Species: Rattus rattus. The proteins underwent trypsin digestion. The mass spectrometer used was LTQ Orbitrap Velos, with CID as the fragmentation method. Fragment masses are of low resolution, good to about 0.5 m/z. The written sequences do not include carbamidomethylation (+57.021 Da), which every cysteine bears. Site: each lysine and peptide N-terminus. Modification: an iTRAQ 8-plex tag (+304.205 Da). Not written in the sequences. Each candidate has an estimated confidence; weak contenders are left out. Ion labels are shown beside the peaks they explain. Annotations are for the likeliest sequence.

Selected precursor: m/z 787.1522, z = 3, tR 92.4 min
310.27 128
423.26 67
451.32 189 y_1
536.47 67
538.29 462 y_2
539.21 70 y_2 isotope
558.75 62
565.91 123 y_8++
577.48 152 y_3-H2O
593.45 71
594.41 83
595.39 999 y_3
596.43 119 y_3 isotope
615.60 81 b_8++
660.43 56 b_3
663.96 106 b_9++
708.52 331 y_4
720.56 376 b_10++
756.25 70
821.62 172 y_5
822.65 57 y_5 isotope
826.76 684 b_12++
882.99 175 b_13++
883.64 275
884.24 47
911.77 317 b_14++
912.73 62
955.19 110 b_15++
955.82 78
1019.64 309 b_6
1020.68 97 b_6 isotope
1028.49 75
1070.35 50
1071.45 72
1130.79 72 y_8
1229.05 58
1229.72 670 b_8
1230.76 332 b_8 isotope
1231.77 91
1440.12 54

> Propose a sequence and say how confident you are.
ELIDPFPIPLVIIGSK (0.99)

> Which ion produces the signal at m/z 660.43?
m/z 660.43 is assigned as b_3, that is, the first 3 residues (ELI), charge 1+.

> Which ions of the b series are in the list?
b3, b6, b8, b9, b10, b12, b13, b14 and b15.

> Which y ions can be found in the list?
y1, y2, y3, y4, y5 and y8.

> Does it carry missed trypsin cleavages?
It has none.